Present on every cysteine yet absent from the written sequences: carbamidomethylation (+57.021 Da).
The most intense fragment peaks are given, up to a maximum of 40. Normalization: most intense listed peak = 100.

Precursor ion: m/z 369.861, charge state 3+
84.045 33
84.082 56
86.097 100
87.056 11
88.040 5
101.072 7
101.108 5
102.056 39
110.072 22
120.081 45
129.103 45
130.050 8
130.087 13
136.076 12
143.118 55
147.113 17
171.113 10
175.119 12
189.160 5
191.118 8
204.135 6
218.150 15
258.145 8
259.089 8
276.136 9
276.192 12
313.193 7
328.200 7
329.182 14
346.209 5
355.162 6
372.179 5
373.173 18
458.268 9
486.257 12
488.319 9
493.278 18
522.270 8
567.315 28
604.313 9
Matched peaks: y1 +K = 147.113, y2 +A = 218.150, y3 +Q = 346.209, y4 +F = 493.278, b2 +KE = 258.145, b3 +D = 373.173, b4 +L = 486.257, y1-H2O = 129.103, y1-NH3 = 130.087, y3-H2O = 328.200, y3-NH3 = 329.182, y5-H2O = 604.313, b3-H2O = 355.162, a1 = 101.108, immonium E-H2O = 84.045, immonium K-NH3 = 84.082, immonium L/I = 86.097, immonium D = 88.040, immonium Q = 101.072, immonium E = 102.056, immonium F = 120.081
Suggested sequence: KEDLEFQAK
ID confidence: 99%
Modified residues: none | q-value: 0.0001 | Protein's organism: Homo sapiens

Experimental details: Taxonomy: Homo sapiens. The sample: time: 7 h; method: label-free. Protease: trypsin. Ion dissociation was performed by HCD.